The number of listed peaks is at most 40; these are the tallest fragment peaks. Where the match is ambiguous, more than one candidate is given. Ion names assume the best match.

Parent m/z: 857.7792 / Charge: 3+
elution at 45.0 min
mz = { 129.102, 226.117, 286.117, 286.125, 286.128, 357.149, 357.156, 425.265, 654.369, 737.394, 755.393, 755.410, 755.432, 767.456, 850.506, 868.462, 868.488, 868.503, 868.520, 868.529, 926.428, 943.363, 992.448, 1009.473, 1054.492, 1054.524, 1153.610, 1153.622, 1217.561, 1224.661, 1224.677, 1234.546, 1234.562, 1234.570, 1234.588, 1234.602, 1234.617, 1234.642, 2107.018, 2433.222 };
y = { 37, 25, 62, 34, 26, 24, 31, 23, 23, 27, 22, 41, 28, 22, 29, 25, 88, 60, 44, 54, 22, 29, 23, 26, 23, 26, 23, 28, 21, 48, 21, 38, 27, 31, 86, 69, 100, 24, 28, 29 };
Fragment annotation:
| m/z | ion |
|---|---|
| 1009.47 | y9 |
| 1234.59 | y11 |
| 755.41 | b7 |
| 868.50 | b8 |
| 1153.61 | b11 |
| 1224.66 | b12 |
| 992.45 | y9-NH3 |
| 1217.56 | y11-NH3 |
| 737.39 | b7-H2O |
| 357.16 | internal PMQ |
Proposed sequence: TPLLMQALPMGALPQGPMQNATKY (fairly confident)
Mods: none
Elemental formula: C114H187N29O32S3
Theoretical neutral mass: 2570.3059 Da
Precursor mass error: +3.8 ppm
Explained intensity: 27%
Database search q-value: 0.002
Protein match: HLA class II histocompatibility antigen gamma chain (CD74, P04233)
Measured neutral mass: 2570.316 Da
Order not shown by the fragments: T1-A7, P9-G11, P14-Q15, G16-Y24

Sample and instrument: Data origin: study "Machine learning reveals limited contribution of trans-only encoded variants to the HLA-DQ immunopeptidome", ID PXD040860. The biological source of the sample is Homo sapiens. Sample conditions: run type: fraction series; strain: IHW09043; material: HLA-homozygous B lymphoblastoid cells; medium: RPMI with 15% fetal bovine serum and sodium pyruvate; extract: HLA-DQ-bound peptides (SPVL3 antibody affinity eluate); fraction: RP-HPLC fraction 26. The analysis was done without digesting the sample with a protease. The peptides were measured on TripleTOF 5600.